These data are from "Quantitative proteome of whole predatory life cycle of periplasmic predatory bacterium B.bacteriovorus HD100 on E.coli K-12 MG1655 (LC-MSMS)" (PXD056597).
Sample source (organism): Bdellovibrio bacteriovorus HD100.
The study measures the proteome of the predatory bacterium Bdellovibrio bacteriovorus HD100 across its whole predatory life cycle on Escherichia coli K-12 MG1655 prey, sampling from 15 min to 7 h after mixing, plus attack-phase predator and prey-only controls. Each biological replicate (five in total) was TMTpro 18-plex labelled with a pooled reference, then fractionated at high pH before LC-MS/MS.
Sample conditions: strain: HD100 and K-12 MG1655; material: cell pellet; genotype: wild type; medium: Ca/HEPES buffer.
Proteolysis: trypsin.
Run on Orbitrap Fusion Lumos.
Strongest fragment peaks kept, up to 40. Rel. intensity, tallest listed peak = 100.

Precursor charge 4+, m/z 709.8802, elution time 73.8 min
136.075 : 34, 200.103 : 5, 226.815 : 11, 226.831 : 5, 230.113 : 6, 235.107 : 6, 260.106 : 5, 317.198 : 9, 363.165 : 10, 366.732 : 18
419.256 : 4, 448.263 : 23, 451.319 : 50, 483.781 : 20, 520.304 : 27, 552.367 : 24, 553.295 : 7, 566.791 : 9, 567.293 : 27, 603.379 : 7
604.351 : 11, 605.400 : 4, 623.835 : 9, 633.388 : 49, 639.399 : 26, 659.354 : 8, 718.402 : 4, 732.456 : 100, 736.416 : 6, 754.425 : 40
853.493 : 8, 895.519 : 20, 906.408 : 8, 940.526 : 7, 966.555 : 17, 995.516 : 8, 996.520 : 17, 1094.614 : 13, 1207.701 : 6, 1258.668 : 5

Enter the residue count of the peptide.
The peptide has 20 residues.

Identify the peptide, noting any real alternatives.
{"(+304.21)-NTLVYAQLMQTQNSSVDSTK(+304.21)": "99%"}

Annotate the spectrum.
y1 +K(+304.21) 451.319
y2 +T 552.367
y3 +S 639.399
y4 +D 754.425
y5 +V 853.493
y6 +S 940.526
b1 +(+304.21)-N 419.256
b2 +T 520.304
b3 +L 633.388
b4 +V 732.456
b5 +Y 895.519
b6 +A 966.555
b7 +Q 1094.614
b8 +L 1207.701
y4-H2O 736.416
internal AQ 200.103
internal QT 230.113
internal YA 235.107
internal MQ 260.106
internal YAQ 363.165
imm. Y 136.075

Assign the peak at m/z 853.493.
Peak at m/z 853.493, assigned y5: the last 5 residues (VDSTK), charge 1+.

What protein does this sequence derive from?
Alginate export domain-containing protein (Bd3348, Q6MI29), residues 398 to 417.

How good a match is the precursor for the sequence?
The calculated m/z comes out at 709.8806, for an error of -0.6 ppm.

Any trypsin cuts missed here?
Count: 0.